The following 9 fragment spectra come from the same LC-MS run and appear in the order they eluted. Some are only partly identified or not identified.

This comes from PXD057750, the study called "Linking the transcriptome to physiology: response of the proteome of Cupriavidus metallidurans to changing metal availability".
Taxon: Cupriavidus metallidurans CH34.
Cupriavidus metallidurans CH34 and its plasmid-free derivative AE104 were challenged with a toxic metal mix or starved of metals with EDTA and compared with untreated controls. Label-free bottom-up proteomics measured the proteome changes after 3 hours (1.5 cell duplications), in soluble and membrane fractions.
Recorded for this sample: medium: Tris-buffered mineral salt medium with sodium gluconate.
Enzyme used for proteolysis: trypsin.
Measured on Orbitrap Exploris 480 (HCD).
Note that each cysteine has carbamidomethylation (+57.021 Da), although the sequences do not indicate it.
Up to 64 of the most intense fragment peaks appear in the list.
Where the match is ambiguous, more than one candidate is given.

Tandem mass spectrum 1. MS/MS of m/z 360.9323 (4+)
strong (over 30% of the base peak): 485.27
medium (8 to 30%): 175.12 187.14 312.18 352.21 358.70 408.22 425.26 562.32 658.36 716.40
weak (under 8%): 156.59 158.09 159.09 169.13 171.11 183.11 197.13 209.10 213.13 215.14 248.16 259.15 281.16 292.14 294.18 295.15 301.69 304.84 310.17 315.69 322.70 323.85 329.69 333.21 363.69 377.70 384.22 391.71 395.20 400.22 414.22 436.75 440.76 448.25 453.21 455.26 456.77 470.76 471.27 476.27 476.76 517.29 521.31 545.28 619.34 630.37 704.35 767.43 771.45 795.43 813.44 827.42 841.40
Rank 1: LTLAHHNCVM[Oxidation]TK
Probability: 90%
Also possible: none
PTMs: oxidation on M10
Explained intensity: 7%
Stretches of unproven order: L1-T2, L3-H5, H6-V9, T11-K12
Ion assignments: 248.16 -> y(2); 395.20 -> y(3); 453.21 -> y(7)(2+); 215.14 -> b(2); 841.40 -> y(7)-CH4SO; 197.13 -> b(2)-H2O; 187.14 -> a(2)

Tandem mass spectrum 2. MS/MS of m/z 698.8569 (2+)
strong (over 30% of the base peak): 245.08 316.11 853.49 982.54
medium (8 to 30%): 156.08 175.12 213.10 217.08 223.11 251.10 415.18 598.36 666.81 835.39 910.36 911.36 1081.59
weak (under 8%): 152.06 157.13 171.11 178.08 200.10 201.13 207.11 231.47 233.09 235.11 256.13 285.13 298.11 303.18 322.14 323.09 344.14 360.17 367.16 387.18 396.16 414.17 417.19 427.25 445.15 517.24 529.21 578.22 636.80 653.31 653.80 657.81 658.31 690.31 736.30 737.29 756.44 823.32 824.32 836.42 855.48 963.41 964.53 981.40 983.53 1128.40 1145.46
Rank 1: DEAVEPGTPVVQR
Probability: 99%
Also possible: none
PTMs: none
Explained intensity: 52%
Stretches of unproven order: D1-E2, G7-T8, P9-V11
Ion assignments: 175.12 -> y(1); 303.18 -> y(2); 598.36 -> y(5); 756.44 -> y(7); 853.49 -> y(8); 427.25 -> y(8)(2+); 982.54 -> y(9); 1081.59 -> y(10); 245.08 -> b(2); 316.11 -> b(3); 415.18 -> b(4); 298.11 -> b(3)-H2O; 217.08 -> a(2); 171.11 -> int(AV); 256.13 -> int(PGT)

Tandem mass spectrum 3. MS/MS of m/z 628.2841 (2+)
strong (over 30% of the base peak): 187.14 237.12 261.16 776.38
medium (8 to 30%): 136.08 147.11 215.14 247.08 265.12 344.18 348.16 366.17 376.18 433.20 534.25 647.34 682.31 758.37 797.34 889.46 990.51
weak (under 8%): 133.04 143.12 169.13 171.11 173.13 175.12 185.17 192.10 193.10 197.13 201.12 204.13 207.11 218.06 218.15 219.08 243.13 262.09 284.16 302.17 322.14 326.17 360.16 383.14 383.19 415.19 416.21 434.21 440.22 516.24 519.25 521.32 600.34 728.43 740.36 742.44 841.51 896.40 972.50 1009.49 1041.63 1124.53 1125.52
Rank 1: MDLVDYSEQR
Probability: 90%
Also possible: none
PTMs: none
Explained intensity: 14%
Stretches of unproven order: S7-Q9
Ion assignments: 175.12 -> y(1); 519.25 -> y(4); 682.31 -> y(5); 797.34 -> y(6); 896.40 -> y(7); 1009.49 -> y(8); 1124.53 -> y(9); 247.08 -> b(2); 360.16 -> b(3); 415.19 -> y(3)-NH3; 219.08 -> a(2); 136.08 -> imm(Y)

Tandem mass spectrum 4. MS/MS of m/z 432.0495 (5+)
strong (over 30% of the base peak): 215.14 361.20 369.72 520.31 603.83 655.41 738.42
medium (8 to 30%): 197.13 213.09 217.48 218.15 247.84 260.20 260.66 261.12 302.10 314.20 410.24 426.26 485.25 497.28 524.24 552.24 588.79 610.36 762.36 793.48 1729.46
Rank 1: KRPDIQIVGEDLHPLAQVK
Probability: 90%
Also possible: none
PTMs: none
Explained intensity: 50%
Stretches of unproven order: K1-D4, I5-Q6, G9-H13, P14-K19
Ion assignments: 655.41 -> y(6); 603.83 -> y(11)(2+); 497.28 -> b(4); 738.42 -> b(6); 369.72 -> b(6)(2+); 426.26 -> b(7)(2+); 361.20 -> b(6)-NH3(2+); 213.09 -> int(PD); 302.10 -> int(GED); 410.24 -> int(PLAQ)

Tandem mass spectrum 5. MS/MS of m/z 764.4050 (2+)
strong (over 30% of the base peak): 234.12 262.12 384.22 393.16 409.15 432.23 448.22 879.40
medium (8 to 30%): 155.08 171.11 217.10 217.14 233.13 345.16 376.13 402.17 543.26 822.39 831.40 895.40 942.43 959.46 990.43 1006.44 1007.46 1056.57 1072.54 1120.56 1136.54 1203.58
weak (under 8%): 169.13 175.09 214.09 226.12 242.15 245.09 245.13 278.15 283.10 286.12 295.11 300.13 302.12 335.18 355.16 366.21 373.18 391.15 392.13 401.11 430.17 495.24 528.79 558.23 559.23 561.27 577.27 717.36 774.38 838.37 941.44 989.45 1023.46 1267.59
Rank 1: GLSDVPQNTLDQIK
Probability: 60%
Also possible: none
Ion assignments: 1056.57 -> y(9); 528.79 -> y(9)(2+); 171.11 -> b(2); 373.18 -> b(4); 355.16 -> b(4)-H2O
Likely co-fragmented peptide: NFMIQGGGFEPGM[Oxidation]K (2+), giving 262.12 -> b(2); 393.16 -> b(3); 448.22 -> y(4); 577.27 -> y(5); 838.37 -> y(8); 895.40 -> y(9); 1023.46 -> y(10); 1136.54 -> y(11); 1267.59 -> y(12)

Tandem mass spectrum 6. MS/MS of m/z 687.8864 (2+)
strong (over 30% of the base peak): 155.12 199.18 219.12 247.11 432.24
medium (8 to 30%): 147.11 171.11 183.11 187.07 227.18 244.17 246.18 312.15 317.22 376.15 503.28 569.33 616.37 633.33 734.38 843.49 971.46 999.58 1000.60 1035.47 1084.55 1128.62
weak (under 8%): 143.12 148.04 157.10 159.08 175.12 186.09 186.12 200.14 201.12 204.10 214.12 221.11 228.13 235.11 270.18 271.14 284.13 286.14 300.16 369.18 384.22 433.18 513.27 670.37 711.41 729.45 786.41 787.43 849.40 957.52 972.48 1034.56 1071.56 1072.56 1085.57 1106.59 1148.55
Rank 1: IGVANETFVTVPK
Probability: 90%
Also possible: none
PTMs: none
Explained intensity: 10%
Stretches of unproven order: I1-G2, N5-V11
Ion assignments: 147.11 -> y(1); 244.17 -> y(2); 1034.56 -> y(9); 171.11 -> b(2); 270.18 -> b(3); 143.12 -> a(2)

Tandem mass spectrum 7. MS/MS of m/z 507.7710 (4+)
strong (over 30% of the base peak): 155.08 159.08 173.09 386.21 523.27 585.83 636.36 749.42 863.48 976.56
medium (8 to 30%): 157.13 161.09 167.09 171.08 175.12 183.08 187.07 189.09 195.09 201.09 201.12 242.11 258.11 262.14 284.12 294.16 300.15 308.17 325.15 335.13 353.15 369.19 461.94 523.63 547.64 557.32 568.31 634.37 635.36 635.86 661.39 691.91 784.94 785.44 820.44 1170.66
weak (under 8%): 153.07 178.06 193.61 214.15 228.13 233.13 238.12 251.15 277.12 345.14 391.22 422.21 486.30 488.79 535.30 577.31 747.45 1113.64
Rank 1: EATSAADLVGHLNLIHPNR
Probability: 99%
Also possible: none
PTMs: none
Explained intensity: 76%
Stretches of unproven order: E1-A2, T3-A5, N13-L14, P17-N18
Ion assignments: 175.12 -> y(1); 386.21 -> y(3); 193.61 -> y(3)(2+); 523.27 -> y(4); 262.14 -> y(4)(2+); 636.36 -> y(5); 863.48 -> y(7); 976.56 -> y(8); 488.79 -> y(8)(2+); 1113.64 -> y(9); 557.32 -> y(9)(2+); 1170.66 -> y(10); 585.83 -> y(10)(2+); 635.36 -> y(11)(2+); 691.91 -> y(12)(2+); 749.42 -> y(13)(2+); 784.94 -> y(14)(2+); 523.63 -> y(14)(3+); 201.09 -> b(2); 369.19 -> y(3)-NH3; 577.31 -> y(10)-NH3(2+); 183.08 -> b(2)-H2O; 284.12 -> b(3)-H2O; 173.09 -> a(2); 159.08 -> int(SA); 161.09 -> int(TS-CO); 167.09 -> int(GH-CO); 171.08 -> int(TS-H2O); 187.07 -> int(AD); 189.09 -> int(TS); 195.09 -> int(GH); 228.13 -> int(LN); 251.15 -> int(HL); 258.11 -> int(AAD); 294.16 -> int(VGH); 300.15 -> int(ADL); 308.17 -> int(GHL); 345.14 -> int(SAAD); 422.21 -> int(GHLN); 635.86 -> y(11)(2+) 13C; 785.44 -> y(14)(2+) 13C

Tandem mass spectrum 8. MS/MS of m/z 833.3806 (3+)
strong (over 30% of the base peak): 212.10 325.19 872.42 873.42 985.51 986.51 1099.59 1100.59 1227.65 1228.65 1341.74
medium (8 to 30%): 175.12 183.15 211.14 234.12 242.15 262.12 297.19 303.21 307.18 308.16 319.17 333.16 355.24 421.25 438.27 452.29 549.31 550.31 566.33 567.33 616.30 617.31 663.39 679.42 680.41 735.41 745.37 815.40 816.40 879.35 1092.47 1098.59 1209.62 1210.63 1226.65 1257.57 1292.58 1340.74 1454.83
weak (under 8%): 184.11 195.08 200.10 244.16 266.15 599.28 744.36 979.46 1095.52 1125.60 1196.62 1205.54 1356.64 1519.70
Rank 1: NFAAGM[Oxidation]SGGVAYVYDEDGLFDKR
Probability: 90%
Also possible: none
PTMs: oxidation on M6
Explained intensity: 9%
Stretches of unproven order: N1-F2, A4-A11, Y14-D17, G18-D21
Ion assignments: 175.12 -> y(1); 303.21 -> y(2); 735.41 -> y(6); 1257.57 -> y(10); 1356.64 -> y(11); 1519.70 -> y(12); 262.12 -> b(2); 333.16 -> b(3); 234.12 -> a(2)
Likely co-fragmented peptide: NPLIQIIGAQPAEGSR (2+), giving 212.10 -> b(2); 319.17 -> y(3); 325.19 -> b(3); 438.27 -> b(4); 566.33 -> b(5); 616.30 -> y(6); 744.36 -> y(7); 815.40 -> y(8); 872.42 -> y(9); 985.51 -> y(10); 1098.59 -> y(11); 1226.65 -> y(12)

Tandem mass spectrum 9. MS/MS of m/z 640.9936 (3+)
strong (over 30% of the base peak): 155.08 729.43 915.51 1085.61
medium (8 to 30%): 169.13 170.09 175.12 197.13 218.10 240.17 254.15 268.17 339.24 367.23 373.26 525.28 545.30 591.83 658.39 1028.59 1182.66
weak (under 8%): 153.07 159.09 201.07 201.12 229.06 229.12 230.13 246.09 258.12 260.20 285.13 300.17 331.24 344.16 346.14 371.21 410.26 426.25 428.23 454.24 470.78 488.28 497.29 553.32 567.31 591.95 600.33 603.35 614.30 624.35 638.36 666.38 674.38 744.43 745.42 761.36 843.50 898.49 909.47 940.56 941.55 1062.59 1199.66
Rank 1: NMDTFIHFGIAAGSQALK
Probability: 90%
Also possible: none
PTMs: none
Explained intensity: 8%
Stretches of unproven order: N1-M2, D3-I6, F8-I10, G13-Q15, L17-K18
Ion assignments: 260.20 -> y(2); 331.24 -> y(3); 603.35 -> y(6); 674.38 -> y(7); 745.42 -> y(8); 1062.59 -> y(11); 1199.66 -> y(12); 600.33 -> y(12)(2+); 246.09 -> b(2); 898.49 -> y(10)-NH3; 229.06 -> b(2)-NH3; 218.10 -> a(2)
Likely co-fragmented peptide: VPGIWAIGDVVR (2+), giving 175.12 -> y(1); 197.13 -> b(2); 254.15 -> b(3); 367.23 -> b(4); 373.26 -> y(3); 488.28 -> y(4); 545.30 -> y(5); 553.32 -> b(5); 624.35 -> b(6); 658.39 -> y(6); 729.43 -> y(7); 915.51 -> y(8); 1028.59 -> y(9); 1085.61 -> y(10); 1182.66 -> y(11)